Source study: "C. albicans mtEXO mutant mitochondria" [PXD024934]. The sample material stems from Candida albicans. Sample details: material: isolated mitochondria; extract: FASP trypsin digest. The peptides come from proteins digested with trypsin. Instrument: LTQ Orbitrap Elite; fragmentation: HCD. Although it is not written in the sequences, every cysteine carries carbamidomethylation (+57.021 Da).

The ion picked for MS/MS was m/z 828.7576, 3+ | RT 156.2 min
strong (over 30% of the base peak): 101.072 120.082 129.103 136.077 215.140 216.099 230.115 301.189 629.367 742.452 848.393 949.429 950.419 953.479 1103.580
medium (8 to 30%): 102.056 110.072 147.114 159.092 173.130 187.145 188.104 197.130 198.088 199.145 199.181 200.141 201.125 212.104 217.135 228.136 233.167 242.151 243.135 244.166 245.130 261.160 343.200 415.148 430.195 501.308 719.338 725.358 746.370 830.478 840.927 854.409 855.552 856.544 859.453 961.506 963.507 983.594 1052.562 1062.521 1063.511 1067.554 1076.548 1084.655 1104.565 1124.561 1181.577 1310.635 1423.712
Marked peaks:
ion	m/z
y3	301.189
Q immonium	101.072
y1-H2O	129.103
b2	216.099
y7	742.452
y6	629.367
y1	147.114
y10	1084.655
a2	188.104
y9	983.594
E immonium	102.056
b2-H2O	198.088
y2	244.166
y5	501.308
y5-H2O^2+	242.151
y20-H2O^2+	1076.548
b4	430.195
int. DPSD	415.148
int. LTQ	343.200
Match: NTVDPSDDSLENLTQLIQTVGPK
Probability: 90%
Next best: none found
Mods: none
Formula: C105H174N28O41
Error: +4.8 ppm
Explained intensity: 34%
Bonds covered: 10 of 22
Protein: Translation initiation factor eIF4G (TIF4631, A0A1D8PI73)
Precursor neutral mass: 2483.251 Da
Residues the ladder does not order: N1-T2, V3-D4, P5-L13, Q15-L16, T19-V20